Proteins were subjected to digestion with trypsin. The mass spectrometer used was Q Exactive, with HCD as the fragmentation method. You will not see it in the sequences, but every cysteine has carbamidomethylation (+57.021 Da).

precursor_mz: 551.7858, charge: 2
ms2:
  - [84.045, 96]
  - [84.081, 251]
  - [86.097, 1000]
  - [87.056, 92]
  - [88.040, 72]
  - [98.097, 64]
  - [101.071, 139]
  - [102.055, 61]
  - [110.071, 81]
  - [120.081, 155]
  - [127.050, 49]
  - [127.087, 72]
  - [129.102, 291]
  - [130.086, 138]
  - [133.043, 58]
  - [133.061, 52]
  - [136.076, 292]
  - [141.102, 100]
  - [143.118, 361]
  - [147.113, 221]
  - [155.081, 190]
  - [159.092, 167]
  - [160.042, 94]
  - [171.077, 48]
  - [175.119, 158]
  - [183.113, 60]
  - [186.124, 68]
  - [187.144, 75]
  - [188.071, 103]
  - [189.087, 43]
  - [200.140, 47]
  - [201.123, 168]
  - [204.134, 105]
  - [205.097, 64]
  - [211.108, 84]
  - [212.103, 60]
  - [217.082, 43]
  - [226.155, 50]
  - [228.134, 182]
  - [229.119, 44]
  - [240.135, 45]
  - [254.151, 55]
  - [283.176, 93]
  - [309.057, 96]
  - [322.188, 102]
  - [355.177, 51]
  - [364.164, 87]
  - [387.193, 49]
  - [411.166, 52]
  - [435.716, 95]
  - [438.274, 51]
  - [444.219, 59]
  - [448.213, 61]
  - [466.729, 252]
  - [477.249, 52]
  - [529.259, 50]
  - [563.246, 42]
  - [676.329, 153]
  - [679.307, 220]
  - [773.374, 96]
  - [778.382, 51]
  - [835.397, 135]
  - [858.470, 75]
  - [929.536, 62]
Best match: not identified